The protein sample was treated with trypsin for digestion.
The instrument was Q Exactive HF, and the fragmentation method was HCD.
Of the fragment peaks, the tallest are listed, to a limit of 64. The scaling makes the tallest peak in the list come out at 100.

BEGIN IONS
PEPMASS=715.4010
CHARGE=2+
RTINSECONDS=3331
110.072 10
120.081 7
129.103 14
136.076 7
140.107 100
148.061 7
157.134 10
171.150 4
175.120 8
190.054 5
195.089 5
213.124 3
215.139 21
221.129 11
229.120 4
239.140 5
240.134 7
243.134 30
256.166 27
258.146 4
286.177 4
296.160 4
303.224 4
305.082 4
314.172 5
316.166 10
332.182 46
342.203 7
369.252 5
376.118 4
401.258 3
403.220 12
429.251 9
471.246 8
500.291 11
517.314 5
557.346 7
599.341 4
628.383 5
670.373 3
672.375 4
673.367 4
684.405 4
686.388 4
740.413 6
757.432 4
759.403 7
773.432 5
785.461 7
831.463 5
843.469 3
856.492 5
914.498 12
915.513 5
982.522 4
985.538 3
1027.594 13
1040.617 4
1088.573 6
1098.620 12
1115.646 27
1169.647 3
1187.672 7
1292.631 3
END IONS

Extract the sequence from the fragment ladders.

For precursor m/z 715.4010 and charge 2+: neutral mass 1428.787 Da.

y ions: C-terminus first, starting mass water plus a proton (19.018):
y1 148.061: +129.043 = E
y ion 332.182: +184.121 = a gap that fits A + L/I (order open)
y ion 403.220: +71.038 = A
y ion 831.463: +428.243 = a gap that this step does not resolve
y ion 1187.672: +356.209 = a gap that this step does not resolve
Last y ion to whole peptide (MH+): 242.12 = a gap that fits E + L/I, or K + N (order open)

Here is the b series, read from the N-terminus and starting from a proton (1.007):
b2 243.134: +242.127 = a gap that fits E + L/I, or K + N (order open)
b3 342.203: +99.069 = V
b4 471.246: +129.043 = E
b5 599.341: +128.095 = K
b7 843.469: +244.128 = a gap that fits F + P, or L/I + M (order open)
b8 914.498: +71.029 = A
b10 1098.620: +184.122 = a gap that fits A + L/I (order open)
Going from the last b ion to the whole peptide (MH+ minus water): 313.16 = a gap that this step does not resolve

Given the precursor mass, the b ion at 914.498 and the y ion at 403.220 break bonds that are 113.08 apart: L/I

The steps fix {242.127}VEK{244.128}ALA{184.121}E, where a mass stands for residues that they leave open. L = Leu or Ile.

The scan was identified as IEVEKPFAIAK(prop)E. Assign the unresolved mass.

242.127: IE, 242.127 by calculation
244.128: PF, 244.121 by calculation
184.121: K(prop), 184.121 by calculation
The whole peptide comes to 1428.786 Da, against 1428.787 measured.

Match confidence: 90%
Peak assignments:
m/z 120.081: immonium F
m/z 148.061: y1
m/z 215.139: a2
m/z 243.134: b2
m/z 256.166: internal-AIA
m/z 314.172: y2-H2O
m/z 316.166: internal-PFA
m/z 332.182: y2
m/z 342.203: b3
m/z 369.252: internal-IAK(prop)
m/z 403.220: y3
m/z 429.251: internal-PFAI
m/z 471.246: b4
m/z 500.291: internal-PFAIA
m/z 599.341: b5
m/z 684.405: internal-PFAIAK(prop)
m/z 831.463: y7
m/z 843.469: b7
m/z 914.498: b8
m/z 1098.620: b10
m/z 1187.672: y10